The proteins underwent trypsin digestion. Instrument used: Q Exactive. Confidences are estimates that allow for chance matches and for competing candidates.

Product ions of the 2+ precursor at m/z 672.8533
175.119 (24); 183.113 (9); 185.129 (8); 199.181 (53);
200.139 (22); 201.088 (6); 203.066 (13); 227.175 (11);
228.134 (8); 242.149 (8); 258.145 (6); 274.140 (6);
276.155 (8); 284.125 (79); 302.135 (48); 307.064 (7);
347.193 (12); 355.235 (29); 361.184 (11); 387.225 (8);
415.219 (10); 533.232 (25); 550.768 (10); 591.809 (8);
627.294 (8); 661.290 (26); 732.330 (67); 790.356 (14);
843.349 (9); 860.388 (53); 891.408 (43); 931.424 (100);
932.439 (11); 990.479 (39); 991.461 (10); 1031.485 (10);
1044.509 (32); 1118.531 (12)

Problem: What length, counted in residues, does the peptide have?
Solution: It contains 12 residues.

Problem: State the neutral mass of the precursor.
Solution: 1343.692 Da, from (m/z − 1.00728) × 2.

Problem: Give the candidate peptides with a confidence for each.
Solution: LIQVTNEAEAEK
Confidence: 0.99

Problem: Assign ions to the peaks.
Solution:
199.181: a2+
891.408: y8+
990.479: y9+
355.235: b3+
790.356: y7+
1118.531: y10+
347.193: y3+
227.175: b2+
550.768: y10-H2O++
276.155: y2+
258.145: y2-H2O+

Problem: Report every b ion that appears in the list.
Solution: b2 and b3.

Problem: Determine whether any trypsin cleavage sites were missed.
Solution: There are none.

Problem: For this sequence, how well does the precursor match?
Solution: Since the calculated m/z is 672.8539, the error works out to -0.9 ppm.

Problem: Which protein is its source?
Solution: Band 7 domain-containing protein (THAPSDRAFT_32022, B8BUQ9, Thalassiosira pseudonana), residues 196 to 207.